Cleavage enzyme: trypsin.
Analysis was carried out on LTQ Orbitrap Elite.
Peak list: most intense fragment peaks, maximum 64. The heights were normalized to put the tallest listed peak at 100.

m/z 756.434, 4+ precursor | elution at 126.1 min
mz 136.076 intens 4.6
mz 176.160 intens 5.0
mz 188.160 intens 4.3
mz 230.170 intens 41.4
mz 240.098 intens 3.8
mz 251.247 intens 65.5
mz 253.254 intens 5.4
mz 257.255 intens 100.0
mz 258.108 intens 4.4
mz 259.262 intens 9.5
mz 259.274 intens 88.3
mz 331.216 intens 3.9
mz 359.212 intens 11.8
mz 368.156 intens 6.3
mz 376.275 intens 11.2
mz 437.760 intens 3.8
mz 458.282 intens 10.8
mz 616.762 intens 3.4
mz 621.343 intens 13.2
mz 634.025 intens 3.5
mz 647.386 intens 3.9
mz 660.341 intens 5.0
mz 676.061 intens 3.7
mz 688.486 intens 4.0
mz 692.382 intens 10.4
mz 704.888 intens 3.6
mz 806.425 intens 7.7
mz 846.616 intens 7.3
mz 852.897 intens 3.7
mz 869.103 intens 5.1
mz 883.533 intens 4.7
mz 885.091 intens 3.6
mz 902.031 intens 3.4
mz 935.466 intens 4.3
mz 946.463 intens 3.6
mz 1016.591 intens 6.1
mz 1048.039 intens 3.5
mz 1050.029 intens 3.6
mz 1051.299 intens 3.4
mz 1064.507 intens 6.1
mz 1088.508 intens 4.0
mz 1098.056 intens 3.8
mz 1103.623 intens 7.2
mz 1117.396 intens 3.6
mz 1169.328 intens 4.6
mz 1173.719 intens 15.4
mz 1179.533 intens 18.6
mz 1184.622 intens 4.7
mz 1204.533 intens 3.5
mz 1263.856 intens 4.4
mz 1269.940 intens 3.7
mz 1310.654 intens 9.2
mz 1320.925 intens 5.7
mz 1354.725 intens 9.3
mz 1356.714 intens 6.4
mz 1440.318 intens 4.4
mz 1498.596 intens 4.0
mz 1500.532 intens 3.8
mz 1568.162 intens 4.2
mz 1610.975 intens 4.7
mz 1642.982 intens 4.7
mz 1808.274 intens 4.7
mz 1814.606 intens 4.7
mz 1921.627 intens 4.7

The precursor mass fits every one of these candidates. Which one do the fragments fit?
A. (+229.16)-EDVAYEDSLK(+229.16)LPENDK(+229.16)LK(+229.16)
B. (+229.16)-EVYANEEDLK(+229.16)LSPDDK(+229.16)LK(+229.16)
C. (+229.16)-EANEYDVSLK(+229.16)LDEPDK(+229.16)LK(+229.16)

Candidate B. Compare the matched b and y ions: 3 for A, 11 for B and 3 for C.

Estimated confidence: 99%
Fragment annotation:
136.076  imm(Y)
230.170  whole tag
331.216  a1
359.212  b1
376.275  y1
458.282  b2
621.343  b3
692.382  b4
806.425  b5
846.616  y3
935.466  b6
1064.507  b7
1173.719  y6
1179.533  b8